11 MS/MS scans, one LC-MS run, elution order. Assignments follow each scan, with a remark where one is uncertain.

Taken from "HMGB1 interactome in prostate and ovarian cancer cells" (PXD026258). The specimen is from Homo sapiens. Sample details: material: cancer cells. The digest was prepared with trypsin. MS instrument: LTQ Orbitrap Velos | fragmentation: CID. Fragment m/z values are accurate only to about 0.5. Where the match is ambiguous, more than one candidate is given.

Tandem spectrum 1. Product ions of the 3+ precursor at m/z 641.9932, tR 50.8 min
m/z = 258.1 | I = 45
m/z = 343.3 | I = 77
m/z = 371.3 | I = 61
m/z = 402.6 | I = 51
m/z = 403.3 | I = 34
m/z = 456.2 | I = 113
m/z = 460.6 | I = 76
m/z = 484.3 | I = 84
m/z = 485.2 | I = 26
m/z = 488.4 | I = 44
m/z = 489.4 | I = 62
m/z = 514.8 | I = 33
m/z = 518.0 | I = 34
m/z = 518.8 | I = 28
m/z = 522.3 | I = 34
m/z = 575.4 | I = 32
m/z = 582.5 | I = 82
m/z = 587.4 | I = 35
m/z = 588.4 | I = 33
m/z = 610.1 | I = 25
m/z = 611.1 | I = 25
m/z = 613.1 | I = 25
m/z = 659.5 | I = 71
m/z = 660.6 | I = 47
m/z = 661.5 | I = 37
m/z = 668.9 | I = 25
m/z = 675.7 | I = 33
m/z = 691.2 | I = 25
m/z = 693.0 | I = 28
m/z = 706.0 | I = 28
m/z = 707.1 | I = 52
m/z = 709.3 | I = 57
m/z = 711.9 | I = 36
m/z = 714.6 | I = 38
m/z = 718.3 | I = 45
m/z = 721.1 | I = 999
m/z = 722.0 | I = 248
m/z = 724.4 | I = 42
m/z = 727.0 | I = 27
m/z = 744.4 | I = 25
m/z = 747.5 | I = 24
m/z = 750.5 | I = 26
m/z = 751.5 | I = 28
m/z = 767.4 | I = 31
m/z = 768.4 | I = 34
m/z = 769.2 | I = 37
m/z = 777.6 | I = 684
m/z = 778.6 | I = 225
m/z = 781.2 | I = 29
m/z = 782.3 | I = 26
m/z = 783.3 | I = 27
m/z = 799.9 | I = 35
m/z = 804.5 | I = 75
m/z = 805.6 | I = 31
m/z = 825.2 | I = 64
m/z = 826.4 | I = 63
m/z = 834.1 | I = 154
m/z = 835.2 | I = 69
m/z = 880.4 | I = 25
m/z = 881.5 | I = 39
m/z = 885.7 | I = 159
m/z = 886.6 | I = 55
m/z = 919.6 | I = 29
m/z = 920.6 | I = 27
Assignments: b3 at 258.1; b4 at 371.3; a5 at 456.2; b5 at 484.3; b5 13C at 485.2; y10++ at 582.5; y12++ at 721.1; y6 at 747.5; y13++ at 777.6; y7 at 804.5; y7 13C at 805.6; y14++ at 834.1; y15++ at 885.7; y8 at 919.6
Putative IDs:
- GPCIIYNEDN[+0.9840]GIIKAFR - 0.80

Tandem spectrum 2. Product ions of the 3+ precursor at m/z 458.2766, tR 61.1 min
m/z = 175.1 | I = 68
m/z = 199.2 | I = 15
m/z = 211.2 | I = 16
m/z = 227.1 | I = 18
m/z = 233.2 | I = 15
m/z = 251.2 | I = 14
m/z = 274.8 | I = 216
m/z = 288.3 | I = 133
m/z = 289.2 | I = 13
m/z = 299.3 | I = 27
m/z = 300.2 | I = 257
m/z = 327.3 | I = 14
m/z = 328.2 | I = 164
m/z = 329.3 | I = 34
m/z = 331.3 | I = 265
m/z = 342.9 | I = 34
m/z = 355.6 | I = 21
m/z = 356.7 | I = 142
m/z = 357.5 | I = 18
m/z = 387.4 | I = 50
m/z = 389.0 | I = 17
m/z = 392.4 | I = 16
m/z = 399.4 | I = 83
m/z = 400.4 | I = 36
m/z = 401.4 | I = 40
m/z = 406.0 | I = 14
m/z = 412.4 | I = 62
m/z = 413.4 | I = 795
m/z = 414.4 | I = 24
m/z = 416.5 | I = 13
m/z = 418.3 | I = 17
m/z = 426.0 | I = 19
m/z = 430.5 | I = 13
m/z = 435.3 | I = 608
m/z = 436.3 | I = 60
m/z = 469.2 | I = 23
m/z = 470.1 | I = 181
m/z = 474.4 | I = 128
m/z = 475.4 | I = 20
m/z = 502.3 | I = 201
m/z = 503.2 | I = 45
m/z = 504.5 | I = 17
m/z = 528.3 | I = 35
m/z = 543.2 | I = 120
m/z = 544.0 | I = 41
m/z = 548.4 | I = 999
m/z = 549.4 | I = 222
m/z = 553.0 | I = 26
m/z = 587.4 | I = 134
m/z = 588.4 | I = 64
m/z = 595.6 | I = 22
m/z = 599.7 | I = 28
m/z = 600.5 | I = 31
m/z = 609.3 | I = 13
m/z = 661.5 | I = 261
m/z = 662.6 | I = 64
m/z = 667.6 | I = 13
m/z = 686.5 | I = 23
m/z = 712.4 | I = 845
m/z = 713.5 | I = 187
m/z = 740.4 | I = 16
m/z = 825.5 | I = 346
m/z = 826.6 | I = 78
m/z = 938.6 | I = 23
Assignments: y1 at 175.1; y4++ at 274.8; y2 at 288.3; b5++ at 300.2; y5++ at 331.3; b6++ at 356.7; b7++ at 413.4; y3 at 435.3; b8++ at 470.1; b4 at 502.3; b4 13C at 503.2; b9++ at 543.2; y4 at 548.4; y4 13C at 549.4; y5 at 661.5; y5 13C at 662.6; b6 at 712.4; b6 13C at 713.5; b7 at 825.5; b7 13C at 826.6; b8 at 938.6
Putative IDs:
- RECLPLIIFLR - 0.90

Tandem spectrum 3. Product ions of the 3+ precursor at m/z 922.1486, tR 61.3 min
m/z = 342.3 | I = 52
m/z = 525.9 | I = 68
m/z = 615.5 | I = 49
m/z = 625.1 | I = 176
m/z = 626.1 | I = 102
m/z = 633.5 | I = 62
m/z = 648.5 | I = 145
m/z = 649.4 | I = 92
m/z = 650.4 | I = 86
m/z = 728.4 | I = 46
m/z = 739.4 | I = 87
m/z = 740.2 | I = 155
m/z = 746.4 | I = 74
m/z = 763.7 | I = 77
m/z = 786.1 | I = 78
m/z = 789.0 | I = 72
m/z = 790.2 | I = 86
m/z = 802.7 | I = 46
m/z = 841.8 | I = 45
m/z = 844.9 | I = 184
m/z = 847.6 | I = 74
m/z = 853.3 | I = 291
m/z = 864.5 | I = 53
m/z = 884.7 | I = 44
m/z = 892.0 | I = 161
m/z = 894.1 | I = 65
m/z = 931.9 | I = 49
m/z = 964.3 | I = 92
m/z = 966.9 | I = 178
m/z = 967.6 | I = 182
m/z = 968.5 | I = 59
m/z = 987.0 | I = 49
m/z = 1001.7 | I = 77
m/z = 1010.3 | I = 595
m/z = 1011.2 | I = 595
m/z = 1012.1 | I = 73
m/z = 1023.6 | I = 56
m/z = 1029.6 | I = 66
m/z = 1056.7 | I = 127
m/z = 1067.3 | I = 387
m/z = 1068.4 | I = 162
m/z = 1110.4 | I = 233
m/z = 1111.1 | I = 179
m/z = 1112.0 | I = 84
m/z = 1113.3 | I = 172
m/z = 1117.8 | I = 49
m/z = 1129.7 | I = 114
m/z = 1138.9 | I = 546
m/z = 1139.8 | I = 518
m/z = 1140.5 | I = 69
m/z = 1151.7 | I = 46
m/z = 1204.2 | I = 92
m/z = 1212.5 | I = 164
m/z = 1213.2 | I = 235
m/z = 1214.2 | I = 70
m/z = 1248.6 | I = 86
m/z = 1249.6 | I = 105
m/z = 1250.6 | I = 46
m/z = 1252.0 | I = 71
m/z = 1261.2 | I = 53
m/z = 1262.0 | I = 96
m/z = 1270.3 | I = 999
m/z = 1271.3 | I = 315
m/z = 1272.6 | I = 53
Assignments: b3 at 342.3; y9++ at 525.9; y11++ at 625.1; b6 at 633.5; y5 at 648.5; b7-H2O at 728.4; y13++ at 739.4; b7 at 746.4; y14++ at 789.0; y15++ at 853.3; y17++ at 966.9; y18++ at 1010.3; y20++ at 1110.4; y21-H2O++ at 1129.7; y21++ at 1138.9; y10 at 1151.7; y22++ at 1212.5; y11 at 1248.6
Putative IDs:
- LLDFGSLSNLQVTQPTVGMN(deam)FKTPR - 0.90
Formula: C123H198N32O38S; Calculated monoisotopic mass: 2763.4266 Da; Intensity explained: 32%; Order taken from the database: L1-D3, N9-L10, T13-Q14, V17-N20, F21-R25

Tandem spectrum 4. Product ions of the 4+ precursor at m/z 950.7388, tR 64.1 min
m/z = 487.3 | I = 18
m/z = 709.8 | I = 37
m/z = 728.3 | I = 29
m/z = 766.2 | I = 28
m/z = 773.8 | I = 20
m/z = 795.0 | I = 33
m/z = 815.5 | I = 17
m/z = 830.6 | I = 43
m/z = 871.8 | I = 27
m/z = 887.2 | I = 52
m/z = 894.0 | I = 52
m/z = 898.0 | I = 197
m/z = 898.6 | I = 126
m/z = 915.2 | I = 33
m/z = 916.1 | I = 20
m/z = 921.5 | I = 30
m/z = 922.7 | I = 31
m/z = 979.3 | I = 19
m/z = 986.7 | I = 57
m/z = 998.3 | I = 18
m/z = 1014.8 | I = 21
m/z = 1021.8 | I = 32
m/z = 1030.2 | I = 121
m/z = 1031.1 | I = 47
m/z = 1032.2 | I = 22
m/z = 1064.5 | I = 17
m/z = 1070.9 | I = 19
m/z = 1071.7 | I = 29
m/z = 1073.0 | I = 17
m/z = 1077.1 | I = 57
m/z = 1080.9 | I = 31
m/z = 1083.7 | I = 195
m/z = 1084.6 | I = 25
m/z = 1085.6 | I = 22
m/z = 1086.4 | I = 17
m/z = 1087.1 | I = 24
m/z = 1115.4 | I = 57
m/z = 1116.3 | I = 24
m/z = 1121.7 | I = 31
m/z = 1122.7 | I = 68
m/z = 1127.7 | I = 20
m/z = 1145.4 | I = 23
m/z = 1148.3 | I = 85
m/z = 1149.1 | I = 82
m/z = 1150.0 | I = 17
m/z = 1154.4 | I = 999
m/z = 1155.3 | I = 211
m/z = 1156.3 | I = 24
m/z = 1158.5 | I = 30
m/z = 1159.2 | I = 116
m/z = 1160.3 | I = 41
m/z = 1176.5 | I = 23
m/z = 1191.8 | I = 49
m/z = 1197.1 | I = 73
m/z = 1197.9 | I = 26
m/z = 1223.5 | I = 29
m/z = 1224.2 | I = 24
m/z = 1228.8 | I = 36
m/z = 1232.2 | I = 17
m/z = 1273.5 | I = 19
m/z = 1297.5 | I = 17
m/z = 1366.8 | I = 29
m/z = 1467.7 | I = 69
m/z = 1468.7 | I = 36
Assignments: y14++ at 830.6; b17++ at 915.2; y16++ at 922.7; b19++ at 1014.8; y18++ at 1030.2; y20++ at 1115.4; y31-H2O+++ or y31-NH3+++ at 1148.3
Putative IDs:
- IVKPN(deam)GEKPDEFESGISQALLELEMNSDLKAQLR - 0.55
- IVKPNGEKPDEFESGISQ(deam)ALLELEMNSDLKAQLR - 0.25
The site of the modification is ambiguous.

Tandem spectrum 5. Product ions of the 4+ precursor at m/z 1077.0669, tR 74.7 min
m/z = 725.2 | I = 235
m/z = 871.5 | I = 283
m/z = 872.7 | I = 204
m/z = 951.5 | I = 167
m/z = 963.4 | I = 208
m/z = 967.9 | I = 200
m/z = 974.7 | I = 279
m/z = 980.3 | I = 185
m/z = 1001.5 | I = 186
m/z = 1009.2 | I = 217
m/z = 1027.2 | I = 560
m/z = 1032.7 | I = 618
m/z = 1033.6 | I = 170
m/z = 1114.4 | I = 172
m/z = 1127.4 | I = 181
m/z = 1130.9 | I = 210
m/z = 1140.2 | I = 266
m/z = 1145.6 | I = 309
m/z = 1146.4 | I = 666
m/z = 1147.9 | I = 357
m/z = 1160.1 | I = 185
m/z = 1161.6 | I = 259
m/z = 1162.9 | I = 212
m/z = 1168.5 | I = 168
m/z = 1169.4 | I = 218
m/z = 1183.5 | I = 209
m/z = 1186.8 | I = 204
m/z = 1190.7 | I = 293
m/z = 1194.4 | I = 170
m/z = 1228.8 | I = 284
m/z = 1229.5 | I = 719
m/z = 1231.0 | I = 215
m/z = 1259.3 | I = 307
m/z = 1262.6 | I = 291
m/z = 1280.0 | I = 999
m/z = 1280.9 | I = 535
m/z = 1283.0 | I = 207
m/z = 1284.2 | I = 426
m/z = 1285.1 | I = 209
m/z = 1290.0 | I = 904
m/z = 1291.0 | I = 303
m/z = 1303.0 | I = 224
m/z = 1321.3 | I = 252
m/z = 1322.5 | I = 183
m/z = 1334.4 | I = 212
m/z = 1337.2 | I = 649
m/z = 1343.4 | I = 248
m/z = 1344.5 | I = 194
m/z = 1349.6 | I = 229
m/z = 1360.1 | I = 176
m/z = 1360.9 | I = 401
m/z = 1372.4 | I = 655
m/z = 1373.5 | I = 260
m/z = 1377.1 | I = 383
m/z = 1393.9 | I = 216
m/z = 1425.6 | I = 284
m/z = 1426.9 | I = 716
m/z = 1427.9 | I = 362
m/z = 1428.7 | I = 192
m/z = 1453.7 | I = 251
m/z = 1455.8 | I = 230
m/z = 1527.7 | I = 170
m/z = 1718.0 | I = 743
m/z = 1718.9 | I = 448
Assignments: y18++ at 1027.2; y20++ at 1147.9; y33+++ at 1228.8; y21++ at 1229.5; y22++ at 1280.0; y23++ at 1337.2; b13 at 1349.6; y24++ at 1372.4
Putative IDs:
- TGDYPSLSATDIQVLALTYQ(deam)LEAEFVGVSHLKQEPQKVK at M+1 - 0.25
- TGDYPSLSATDIQVLALTYQLEAEFVGVSHLKQ(deam)EPQKVK at M+1 - 0.25
- TGDYPSLSATDIQVLALTYQLEAEFVGVSHLKQEPQ(deam)KVK at M+1 - 0.25
- TGDYPSLSATDIQVLALTYQLEAEFVGVSHLKQEPQKVK at M+2 - 0.15
The extra dalton could be deamidation or an isotope peak.

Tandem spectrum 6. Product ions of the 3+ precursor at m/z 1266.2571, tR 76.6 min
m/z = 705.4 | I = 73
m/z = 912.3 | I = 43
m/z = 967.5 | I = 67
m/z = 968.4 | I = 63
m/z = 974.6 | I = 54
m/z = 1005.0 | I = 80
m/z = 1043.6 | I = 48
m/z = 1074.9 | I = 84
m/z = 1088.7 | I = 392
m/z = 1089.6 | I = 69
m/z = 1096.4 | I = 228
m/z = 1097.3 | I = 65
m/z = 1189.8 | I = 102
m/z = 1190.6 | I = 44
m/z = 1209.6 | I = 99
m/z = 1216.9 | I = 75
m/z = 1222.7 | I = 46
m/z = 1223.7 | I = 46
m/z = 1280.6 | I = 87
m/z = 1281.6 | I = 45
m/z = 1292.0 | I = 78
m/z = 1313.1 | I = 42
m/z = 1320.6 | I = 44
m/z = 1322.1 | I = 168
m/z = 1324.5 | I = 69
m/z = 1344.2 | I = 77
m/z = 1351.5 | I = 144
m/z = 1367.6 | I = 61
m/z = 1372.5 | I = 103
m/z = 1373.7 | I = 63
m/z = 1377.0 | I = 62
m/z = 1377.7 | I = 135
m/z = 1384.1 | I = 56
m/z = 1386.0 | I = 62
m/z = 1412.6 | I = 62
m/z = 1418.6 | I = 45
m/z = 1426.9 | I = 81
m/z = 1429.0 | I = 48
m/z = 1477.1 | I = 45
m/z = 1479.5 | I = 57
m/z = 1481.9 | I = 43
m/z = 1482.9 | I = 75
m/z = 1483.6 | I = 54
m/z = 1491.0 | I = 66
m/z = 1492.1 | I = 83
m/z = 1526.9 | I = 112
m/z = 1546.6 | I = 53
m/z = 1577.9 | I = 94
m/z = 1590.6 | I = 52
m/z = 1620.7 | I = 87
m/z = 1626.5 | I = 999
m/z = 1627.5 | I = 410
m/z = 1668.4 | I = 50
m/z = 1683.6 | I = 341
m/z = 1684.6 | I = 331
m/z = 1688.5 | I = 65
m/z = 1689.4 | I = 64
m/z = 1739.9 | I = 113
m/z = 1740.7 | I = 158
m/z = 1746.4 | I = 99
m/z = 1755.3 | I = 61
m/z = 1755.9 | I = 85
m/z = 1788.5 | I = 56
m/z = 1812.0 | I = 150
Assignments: y6 at 705.4; y8 at 967.5; b9 at 1043.6; y21++ at 1088.7; y9 at 1096.4; y9 13C at 1097.3; y23++ at 1189.8; y10 at 1209.6; y11 at 1280.6; y11 13C at 1281.6; y25++ at 1320.6; y12 at 1351.5; y26++ at 1377.0; b12 at 1418.6; y27++ at 1426.9; y30++ at 1577.9; b14 at 1620.7; y31++ at 1626.5; y32++ at 1683.6; y33++ at 1739.9
Putative IDs:
- MWINPCAQVIFDSDPAPKDTSGAAALEMMSQAMIR at M+1 - 0.40

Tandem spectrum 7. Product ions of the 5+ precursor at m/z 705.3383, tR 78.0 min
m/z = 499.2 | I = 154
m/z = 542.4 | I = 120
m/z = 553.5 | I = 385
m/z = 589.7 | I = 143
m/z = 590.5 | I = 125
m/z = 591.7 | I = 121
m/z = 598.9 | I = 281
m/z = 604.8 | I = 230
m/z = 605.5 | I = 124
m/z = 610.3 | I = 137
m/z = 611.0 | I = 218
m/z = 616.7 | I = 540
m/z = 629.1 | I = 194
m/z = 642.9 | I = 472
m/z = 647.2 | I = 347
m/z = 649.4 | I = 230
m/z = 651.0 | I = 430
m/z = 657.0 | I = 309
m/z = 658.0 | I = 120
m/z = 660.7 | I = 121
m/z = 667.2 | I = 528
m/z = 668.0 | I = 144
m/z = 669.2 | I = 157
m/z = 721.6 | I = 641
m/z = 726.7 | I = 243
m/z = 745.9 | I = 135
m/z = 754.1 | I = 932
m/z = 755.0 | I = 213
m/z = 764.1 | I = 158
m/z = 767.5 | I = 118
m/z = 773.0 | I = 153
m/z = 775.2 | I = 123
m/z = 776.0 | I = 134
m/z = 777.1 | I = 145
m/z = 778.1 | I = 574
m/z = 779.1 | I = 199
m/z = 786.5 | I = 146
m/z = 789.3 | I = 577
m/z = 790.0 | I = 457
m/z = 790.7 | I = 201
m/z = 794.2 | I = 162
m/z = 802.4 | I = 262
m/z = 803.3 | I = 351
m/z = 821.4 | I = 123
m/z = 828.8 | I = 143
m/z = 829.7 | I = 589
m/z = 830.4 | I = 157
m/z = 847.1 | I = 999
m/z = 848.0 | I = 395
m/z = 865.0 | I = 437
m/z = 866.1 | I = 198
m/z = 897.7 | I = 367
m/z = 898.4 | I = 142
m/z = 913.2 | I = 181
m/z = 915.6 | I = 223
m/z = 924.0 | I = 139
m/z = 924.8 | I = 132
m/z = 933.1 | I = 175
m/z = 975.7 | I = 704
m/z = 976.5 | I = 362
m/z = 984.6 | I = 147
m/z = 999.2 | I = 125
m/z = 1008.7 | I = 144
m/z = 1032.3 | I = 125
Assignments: b12++ or y18+++ at 657.0; b13++ at 721.6; y13++ at 754.1; b7 at 767.5; b14++ at 778.1; b15++ at 829.7; y15++ at 847.1; b16++ at 865.0; y16++ at 897.7; b17++ at 915.6; y17++ at 933.1; y18++ at 984.6; b19++ at 1008.7
Putative IDs:
- GIKPQKDPDMAMEICATDAVDDMEEGLKVLMK at M+1 - 0.85

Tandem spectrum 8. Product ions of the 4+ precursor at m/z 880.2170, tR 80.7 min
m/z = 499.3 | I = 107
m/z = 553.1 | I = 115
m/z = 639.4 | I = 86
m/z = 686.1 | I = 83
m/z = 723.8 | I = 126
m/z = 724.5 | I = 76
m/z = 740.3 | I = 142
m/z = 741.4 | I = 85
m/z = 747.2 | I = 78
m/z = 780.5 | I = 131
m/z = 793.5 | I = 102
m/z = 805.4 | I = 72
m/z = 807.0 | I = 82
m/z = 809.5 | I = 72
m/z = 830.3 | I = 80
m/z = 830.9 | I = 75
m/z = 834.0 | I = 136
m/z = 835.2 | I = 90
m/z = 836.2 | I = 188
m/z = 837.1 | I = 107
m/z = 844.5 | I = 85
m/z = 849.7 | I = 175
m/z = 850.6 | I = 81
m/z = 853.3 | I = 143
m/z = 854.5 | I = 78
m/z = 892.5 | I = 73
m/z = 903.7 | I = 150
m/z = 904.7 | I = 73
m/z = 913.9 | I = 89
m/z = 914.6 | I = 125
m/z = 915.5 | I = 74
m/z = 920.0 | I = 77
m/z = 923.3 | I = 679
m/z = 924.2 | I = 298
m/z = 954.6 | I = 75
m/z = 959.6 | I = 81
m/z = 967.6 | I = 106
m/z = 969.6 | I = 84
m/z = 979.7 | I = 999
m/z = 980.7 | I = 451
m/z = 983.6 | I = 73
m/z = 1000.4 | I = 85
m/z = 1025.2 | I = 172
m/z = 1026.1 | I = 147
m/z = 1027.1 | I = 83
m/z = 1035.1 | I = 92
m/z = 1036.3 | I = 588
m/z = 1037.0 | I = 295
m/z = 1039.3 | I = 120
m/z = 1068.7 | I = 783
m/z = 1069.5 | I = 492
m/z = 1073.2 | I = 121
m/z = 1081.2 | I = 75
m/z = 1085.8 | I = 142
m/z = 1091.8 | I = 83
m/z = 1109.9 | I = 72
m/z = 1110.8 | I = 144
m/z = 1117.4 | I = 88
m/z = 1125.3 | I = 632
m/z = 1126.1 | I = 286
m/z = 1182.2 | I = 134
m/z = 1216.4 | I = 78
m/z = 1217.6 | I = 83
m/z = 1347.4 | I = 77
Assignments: b15++ at 780.5; b17-H2O++ at 892.5; y15++ at 923.3; y16++ at 979.7; y27+++ at 1035.1; y17++ at 1036.3; y18++ at 1085.8; b12 at 1216.4; b13 at 1347.4
Putative IDs:
- TSLLDNMIGVGDMVLLEPLNEETFINNLKKR at M+1 - 0.90
Formula: C154H258N40O49S2; Calculated monoisotopic mass: 3515.8368 Da; Intensity explained: 26%; Order taken from the database: T1-L4, D5-D12, E17-R31

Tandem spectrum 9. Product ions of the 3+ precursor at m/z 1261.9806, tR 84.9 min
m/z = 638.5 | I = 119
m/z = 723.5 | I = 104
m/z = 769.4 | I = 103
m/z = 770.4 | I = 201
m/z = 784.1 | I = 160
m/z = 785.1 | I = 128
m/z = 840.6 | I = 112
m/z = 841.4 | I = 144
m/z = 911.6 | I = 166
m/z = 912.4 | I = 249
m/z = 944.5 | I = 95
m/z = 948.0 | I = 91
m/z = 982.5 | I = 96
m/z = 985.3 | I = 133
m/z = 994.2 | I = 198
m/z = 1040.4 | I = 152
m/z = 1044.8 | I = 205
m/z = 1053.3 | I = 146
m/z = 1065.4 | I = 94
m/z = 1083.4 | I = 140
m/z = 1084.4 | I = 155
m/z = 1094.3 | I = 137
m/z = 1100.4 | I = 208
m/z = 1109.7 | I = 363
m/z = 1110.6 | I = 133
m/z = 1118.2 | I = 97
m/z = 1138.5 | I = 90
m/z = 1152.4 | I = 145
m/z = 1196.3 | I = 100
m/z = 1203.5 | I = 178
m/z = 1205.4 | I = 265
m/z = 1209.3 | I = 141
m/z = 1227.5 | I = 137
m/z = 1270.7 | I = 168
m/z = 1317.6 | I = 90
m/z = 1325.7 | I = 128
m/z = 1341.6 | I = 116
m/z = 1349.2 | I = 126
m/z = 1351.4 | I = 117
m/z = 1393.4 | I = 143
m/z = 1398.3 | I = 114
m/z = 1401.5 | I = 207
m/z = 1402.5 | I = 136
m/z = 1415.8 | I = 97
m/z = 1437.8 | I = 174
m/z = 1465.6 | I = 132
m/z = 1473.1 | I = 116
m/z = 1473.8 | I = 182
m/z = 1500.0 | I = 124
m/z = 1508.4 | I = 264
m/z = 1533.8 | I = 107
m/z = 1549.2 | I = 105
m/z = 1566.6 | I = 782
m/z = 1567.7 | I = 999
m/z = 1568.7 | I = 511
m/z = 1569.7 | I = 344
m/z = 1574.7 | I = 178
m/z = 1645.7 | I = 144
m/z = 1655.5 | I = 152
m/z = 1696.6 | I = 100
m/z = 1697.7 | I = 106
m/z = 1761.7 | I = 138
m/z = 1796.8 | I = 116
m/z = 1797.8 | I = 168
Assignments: b7-H2O at 723.5; y6 at 769.4; y14++ at 784.1; y7 at 840.6; y8 at 911.6; b16++ at 944.5; y9 at 982.5; b17-H2O++ at 985.3; b17++ at 994.2; b18++ at 1044.8; y10 at 1083.4; b24++ at 1401.5; y25++ at 1465.6; y14 at 1566.6; y16 at 1796.8
Putative IDs:
- AFKIIPALSNWEQILYVTEPEAWTAAAMYQATR at M+1 - 0.45
- AFKIIPALSN(deam)WEQILYVTEPEAWTAAAMYQATR - 0.35
- AFKIIPALSNWEQ(deam)ILYVTEPEAWTAAAMYQATR - 0.10
The extra dalton could be deamidation or an isotope peak.

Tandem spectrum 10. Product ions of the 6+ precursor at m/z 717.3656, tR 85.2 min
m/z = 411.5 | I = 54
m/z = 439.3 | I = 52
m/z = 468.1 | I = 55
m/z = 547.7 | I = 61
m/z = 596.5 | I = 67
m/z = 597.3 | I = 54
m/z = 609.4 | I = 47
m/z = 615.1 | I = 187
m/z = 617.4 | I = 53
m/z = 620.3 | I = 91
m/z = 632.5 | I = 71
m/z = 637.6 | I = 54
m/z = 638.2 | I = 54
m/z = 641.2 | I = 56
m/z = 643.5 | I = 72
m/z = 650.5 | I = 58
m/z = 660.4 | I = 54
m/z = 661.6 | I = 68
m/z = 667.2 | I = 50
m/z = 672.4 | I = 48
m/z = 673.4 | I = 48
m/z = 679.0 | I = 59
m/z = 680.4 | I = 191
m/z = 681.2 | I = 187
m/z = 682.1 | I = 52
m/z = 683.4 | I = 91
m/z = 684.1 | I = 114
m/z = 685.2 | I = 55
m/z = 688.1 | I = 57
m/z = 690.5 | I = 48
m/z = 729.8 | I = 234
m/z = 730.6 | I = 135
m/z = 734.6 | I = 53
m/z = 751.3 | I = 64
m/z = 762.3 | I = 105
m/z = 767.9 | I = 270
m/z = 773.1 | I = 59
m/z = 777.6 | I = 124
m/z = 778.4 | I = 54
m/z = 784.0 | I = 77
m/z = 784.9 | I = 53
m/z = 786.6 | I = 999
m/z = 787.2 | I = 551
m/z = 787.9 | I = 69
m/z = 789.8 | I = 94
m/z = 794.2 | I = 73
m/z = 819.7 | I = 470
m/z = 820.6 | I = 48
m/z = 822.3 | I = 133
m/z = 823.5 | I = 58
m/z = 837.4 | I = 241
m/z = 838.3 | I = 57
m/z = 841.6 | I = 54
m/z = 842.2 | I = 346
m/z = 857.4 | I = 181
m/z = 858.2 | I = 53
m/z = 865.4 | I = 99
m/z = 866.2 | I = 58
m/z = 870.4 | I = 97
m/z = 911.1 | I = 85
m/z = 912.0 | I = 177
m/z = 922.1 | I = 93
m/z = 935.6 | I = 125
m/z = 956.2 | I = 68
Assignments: b6 at 620.3; y19+++ at 729.8; b7 at 751.3; y21+++ at 786.6; y22+++ at 819.7; b8 at 822.3; b8 13C at 823.5; y23+++ at 857.4; b9 at 935.6
Putative IDs:
- FQSSAVMALQEACEAYLVGLFEDTNLCAIHAKRVTIMPK at M+1 - 0.90

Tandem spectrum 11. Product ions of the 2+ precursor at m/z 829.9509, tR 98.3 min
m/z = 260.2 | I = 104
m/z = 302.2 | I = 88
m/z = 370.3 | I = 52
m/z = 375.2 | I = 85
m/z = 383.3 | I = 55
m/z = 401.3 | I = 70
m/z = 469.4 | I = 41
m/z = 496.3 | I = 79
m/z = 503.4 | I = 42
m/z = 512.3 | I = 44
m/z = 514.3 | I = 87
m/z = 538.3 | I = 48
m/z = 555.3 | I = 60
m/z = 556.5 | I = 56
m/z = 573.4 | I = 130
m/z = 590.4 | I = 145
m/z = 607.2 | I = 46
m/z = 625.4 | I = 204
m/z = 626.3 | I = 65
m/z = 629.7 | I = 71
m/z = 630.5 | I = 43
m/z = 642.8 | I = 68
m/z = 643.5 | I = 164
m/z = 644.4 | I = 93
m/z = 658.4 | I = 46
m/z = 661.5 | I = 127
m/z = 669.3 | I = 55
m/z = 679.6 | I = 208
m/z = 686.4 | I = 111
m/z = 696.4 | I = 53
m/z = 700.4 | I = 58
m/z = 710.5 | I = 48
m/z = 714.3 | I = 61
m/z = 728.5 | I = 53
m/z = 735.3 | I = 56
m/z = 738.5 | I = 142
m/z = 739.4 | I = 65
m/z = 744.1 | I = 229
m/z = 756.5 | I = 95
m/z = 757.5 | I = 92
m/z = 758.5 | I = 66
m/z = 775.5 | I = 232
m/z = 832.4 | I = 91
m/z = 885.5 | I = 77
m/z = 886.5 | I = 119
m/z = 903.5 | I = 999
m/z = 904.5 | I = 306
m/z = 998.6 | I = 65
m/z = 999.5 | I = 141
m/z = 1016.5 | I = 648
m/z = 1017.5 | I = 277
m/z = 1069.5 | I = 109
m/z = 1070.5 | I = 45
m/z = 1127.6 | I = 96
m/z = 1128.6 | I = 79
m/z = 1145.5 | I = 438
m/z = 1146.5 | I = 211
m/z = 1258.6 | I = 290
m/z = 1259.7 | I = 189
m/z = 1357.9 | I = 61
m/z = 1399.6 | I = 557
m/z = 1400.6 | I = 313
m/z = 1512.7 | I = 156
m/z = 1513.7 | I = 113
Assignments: y2 at 260.2; b3 at 302.2; y3 at 375.2; b4-H2O at 383.3; b4 at 401.3; b5-H2O at 496.3; y4 at 503.4; b5 at 514.3; y11++ or y5-NH3 at 573.4; y5 at 590.4; b6-H2O at 625.4; b6-H2O 13C at 626.3; y12++ at 629.7; b6 or y6-H2O at 643.5; y6 at 661.5; y13++ at 679.6; b14++ at 700.4; a7 at 728.5; b7-H2O at 738.5; b7-H2O 13C at 739.4; y14++ at 744.1; b7 at 756.5; y7 at 775.5; y8 at 832.4; y9-H2O at 885.5; y9-NH3 at 886.5; y9 at 903.5; y9 13C at 904.5; y10-NH3 at 999.5; y10 at 1016.5; y10 13C at 1017.5; b11 at 1069.5; b11 13C at 1070.5; y11-H2O at 1127.6; y11 at 1145.5; y11 13C at 1146.5; y12 at 1258.6; y12 13C at 1259.7; b14 at 1399.6; b14 13C at 1400.6; b15 at 1512.7; b15 13C at 1513.7
Putative IDs:
- TAEVLELAGNASKDLK - 0.99
Formula: C71H123N19O26; Calculated monoisotopic mass: 1657.8887 Da; Intensity explained: 85%; Order taken from the database: T1-A2